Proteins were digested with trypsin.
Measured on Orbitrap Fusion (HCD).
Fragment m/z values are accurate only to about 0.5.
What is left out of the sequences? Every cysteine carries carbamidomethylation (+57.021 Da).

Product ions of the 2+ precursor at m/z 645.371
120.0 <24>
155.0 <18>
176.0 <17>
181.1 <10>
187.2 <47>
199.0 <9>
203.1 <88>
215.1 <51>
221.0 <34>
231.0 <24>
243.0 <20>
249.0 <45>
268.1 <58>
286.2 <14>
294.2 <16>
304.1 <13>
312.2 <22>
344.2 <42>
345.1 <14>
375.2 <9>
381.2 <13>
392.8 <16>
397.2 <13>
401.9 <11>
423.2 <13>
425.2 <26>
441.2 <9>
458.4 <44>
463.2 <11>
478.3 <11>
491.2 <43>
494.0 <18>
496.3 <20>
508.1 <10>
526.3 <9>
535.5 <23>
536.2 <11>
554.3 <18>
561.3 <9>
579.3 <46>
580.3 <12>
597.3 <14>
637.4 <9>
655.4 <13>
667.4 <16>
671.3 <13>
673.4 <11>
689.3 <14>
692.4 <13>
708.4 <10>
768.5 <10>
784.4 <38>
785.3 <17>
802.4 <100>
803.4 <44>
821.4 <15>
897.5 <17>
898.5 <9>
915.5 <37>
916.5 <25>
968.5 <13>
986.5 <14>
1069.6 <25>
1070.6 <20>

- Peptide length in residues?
  Its length is 12 residues.

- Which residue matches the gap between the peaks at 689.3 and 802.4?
  Gap of 113.1 observed, consistent with residue mass 113.1 for leucine or isoleucine (L/I).

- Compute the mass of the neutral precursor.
  1288.727 Da [(m/z − 1.00728) × 2].

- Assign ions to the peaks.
  203.1 (y2 +LA) | 304.1 (y3 +T) | 375.2 (y4 +A) | 249.0 (b2 +FT) | 491.2 (b4 +LE) | 689.3 (b6 +PT) | 802.4 (b7 +L) | 915.5 (b8 +I) | 986.5 (b9 +A) | 286.2 (y3-H2O) | 231.0 (b2-H2O) | 344.2 (b3-H2O) | 671.3 (b6-H2O) | 784.4 (b7-H2O) | 897.5 (b8-H2O) | 968.5 (b9-H2O) | 1069.6 (b10-H2O) | 221.0 (a2) | 463.2 (a4) | 785.3 (b7-H2O iso1) | 803.4 (b7 iso1) | 898.5 (b8-H2O iso1) | 916.5 (b8 iso1) | 1070.6 (b10-H2O iso1)

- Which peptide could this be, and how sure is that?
  FTLEPTLIATLA (confidence 0.99)

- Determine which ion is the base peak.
  The signal at m/z 802.4 corresponds to b7, namely the first 7 residues (FTLEPTL), charge 1+.

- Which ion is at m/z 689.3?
  m/z: 689.3 | Ion: b6 | Description: the first 6 residues (FTLEPT), charge 1+

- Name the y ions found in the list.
  y2, y3 and y4.

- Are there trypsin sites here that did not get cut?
  No, none.